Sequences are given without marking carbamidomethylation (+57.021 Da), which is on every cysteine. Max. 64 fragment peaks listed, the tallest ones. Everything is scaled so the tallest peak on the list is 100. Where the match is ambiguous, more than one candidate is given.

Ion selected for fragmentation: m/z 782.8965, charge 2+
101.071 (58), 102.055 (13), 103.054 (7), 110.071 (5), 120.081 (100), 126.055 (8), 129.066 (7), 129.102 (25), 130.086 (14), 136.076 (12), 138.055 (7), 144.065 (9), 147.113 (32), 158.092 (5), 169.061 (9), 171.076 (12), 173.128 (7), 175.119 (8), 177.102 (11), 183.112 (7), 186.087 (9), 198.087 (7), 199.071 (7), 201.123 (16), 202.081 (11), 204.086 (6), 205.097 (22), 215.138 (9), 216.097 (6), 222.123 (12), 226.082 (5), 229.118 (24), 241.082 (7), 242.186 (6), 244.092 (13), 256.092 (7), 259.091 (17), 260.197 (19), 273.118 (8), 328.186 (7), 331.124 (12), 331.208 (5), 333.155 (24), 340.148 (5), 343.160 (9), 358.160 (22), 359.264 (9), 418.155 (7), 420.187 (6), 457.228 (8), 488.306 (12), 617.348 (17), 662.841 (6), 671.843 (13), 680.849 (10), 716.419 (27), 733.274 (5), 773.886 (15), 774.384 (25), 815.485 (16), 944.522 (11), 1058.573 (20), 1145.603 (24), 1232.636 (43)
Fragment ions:
120.08,immonium F
101.07,immonium Q
1232.64,y11
147.11,y1
716.42,y6
129.10,y1-H2O
774.38,p-NH3(2+)
333.16,b3
1145.60,y10
229.12,internal EV
205.10,b2
358.16,internal VEE
1058.57,y9
260.20,y2
617.35,y5
259.09,internal EE
201.12,internal EV-CO
815.49,y7
773.89,p-H2O(2+)
130.09,y1-NH3
244.09,internal NE
671.84,y12-H2O(2+)
102.06,immonium E
488.31,y4
331.12,internal SNE
202.08,internal SN
944.52,y8
177.10,a2
680.85,y12(2+)
359.26,y3
186.09,internal GQ
343.16,internal NEV
457.23,internal EVVE
273.12,internal GQS
418.16,internal SSNE
198.09,internal QS-H2O
241.08,internal EE-H2O
328.19,internal EVV
242.19,y2-H2O
420.19,b4
216.10,internal QS
733.27,b7-NH3
340.15,internal VEE-H2O
158.09,internal GQ-CO
226.08,internal NE-H2O
Candidate: FGQSSNEVVEEVLK
Estimated probability: 0.99
Competing matches: none found
Modified residues: none
Chemical formula: C68H109N17O25
Share of listed intensity explained: 84%
Cleavages seen: 12 of 13
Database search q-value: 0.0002
Neutral mass: 1563.778 Da
Order taken from the database: F1-G2

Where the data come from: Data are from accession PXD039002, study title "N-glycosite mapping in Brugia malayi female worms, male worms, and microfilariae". Biological source: Brugia malayi. Proteins were digested with trypsin. MS instrument: Q Exactive.